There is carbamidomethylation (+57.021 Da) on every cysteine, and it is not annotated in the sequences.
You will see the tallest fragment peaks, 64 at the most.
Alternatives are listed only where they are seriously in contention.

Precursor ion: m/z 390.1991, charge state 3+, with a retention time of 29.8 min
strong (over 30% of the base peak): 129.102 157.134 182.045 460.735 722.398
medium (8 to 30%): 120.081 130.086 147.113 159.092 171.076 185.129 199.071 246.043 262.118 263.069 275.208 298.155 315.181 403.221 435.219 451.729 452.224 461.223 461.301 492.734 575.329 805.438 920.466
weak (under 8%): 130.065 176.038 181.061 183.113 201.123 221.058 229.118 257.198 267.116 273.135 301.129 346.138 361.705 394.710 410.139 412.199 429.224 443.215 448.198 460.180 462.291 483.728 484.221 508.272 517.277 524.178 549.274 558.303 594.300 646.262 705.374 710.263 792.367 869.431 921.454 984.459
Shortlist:
  ALDM(ox)FNWKK - very high
Modified residues: oxidation on M4 | Molecular formula: C54H81N13O14S | Theoretical neutral mass: 1167.5747 Da | Bonds covered: 7 of 8 | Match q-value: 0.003
Assignments: 147.11 [y1+ +K], 275.21 [y2+ +K], 575.33 [y4+ +NW], 722.40 [y5+ +F], 361.71 [y5++], 869.43 [y6+ +M(ox)], 435.22 [y6++], 984.46 [y7+ +D], 492.73 [y7++], 549.27 [y8++ +L], 185.13 [b2+ +AL], 129.10 [y1-H2O+], 130.09 [y1-NH3+], 257.20 [y2-H2O+], 558.30 [y4-NH3+], 705.37 [y5-NH3+], 805.44 [y6-CH4SO+], 403.22 [y6-CH4SO++], 920.47 [y7-CH4SO+], 460.74 [y7-CH4SO++], 483.73 [y7-H2O++], 484.22 [y7-NH3++], 517.28 [y8-CH4SO++], 157.13 [a2+], 201.12 [LD-CO internal], 229.12 [LD internal], 262.12 [FN internal], 263.07 [DM(ox) internal], 273.14 [NW-CO internal], 301.13 [NW internal], 315.18 [WK internal], 410.14 [DM(ox)F internal], 429.22 [NWK internal], 448.20 [FNW internal], 524.18 [DM(ox)FN internal], 120.08 [F immonium], 159.09 [W immonium]

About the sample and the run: Conditions of this sample: run type: standard; material: synthetic tryptic peptide pool. Mass spectrometer: Orbitrap Fusion ETD. Fragmentation method: HCD. No biological sample was used; the peptides were synthesised.